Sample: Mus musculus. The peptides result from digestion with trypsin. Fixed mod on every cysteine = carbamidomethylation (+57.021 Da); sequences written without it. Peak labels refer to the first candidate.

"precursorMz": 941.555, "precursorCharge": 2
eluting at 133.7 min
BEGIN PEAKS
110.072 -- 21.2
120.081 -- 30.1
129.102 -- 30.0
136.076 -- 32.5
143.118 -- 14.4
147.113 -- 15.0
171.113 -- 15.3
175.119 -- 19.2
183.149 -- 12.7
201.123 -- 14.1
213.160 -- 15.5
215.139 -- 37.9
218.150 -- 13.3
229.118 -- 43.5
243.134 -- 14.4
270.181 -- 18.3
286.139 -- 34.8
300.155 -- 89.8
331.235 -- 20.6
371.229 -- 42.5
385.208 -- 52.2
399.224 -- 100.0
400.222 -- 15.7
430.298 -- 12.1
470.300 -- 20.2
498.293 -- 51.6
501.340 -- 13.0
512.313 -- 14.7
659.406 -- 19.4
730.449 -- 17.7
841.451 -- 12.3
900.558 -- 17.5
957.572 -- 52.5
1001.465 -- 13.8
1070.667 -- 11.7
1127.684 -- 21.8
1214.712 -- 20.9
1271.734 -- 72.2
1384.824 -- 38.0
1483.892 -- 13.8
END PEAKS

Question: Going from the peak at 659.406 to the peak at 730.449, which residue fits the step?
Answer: The spacing comes out at 71.043. That corresponds to alanine (A), residue mass 71.037.

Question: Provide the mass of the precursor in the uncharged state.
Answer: Using (m/z − 1.00728) × 2, the mass is 1881.095 Da.

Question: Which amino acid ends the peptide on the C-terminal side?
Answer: It is lysine (K).

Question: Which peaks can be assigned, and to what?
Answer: 147.113 = y1 +K, 218.150 = y2 +A, 331.235 = y3 +L, 430.298 = y4 +V, 501.340 = y5 +A, 659.406 = y7 +SA, 730.449 = y8 +A, 900.558 = y10 +GL, 957.572 = y11 +G, 1070.667 = y12 +I, 1127.684 = y13 +G, 1214.712 = y14 +S, 1271.734 = y15 +G, 1384.824 = y16 +I, 1483.892 = y17 +V, 229.118 = b2 +LD, 300.155 = b3 +A, 399.224 = b4 +V, 498.293 = b5 +V, 129.102 = y1-H2O, 201.123 = a2, 371.229 = a4, 470.300 = a5, 143.118 = internal AV-CO, 171.113 = internal AV, 213.160 = internal VI, 270.181 = internal AVV, 286.139 = internal DAV, 385.208 = internal DAVV

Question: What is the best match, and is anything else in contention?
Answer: LDAVVIGSGIGGLASAAVLAK [99%]

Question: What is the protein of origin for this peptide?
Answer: All-trans-retinol 13,14-reductase (Retsat, Q64FW2), residues 67 to 87.

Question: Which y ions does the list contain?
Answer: y1, y2, y3, y4, y5, y7, y8, y10, y11, y12, y13, y14, y15, y16 and y17.